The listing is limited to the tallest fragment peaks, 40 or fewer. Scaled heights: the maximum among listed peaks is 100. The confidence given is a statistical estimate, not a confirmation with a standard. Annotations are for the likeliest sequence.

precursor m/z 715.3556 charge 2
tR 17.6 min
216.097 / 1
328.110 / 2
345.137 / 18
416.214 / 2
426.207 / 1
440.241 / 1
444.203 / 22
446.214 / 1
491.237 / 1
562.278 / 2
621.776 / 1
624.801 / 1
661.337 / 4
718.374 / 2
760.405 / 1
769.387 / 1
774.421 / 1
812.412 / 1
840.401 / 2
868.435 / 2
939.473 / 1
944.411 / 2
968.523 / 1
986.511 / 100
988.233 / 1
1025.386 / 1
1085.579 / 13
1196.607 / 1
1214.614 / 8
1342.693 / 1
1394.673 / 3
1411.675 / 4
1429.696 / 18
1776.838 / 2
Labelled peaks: 491.237 is y(4) | 562.278 is y(5) +A | 661.337 is y(6) +V | 760.405 is y(7) +V | 986.511 is y(9) +PE | 1085.579 is y(10) +V | 1214.614 is y(11) +E | 1342.693 is y(12) +Q | 216.097 is b(2) +SQ | 345.137 is b(3) +E | 444.203 is b(4) +V | 868.435 is b(8) | 939.473 is b(9) +A | 1196.607 is y(11)-H2O | 328.110 is b(3)-NH3 | 416.214 is a(4)
Top candidate: SQEVPEVVAESQK (high, 99%)
Mods: none | Elemental formula: C60H100N16O24 | Cleavages seen: 8 of 12 | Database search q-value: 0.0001 | Measured neutral mass: 1428.697 Da | Peptide ends: one end was not made by the enzyme | Order taken from the database: P5-E6, E10-K13

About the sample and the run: The biological material was derived from Periconia digitata. Sample conditions: strain: Y3 (CNCM I-4278); material: mycelium. Protease: trypsin. Spectrometer: timsTOF Pro.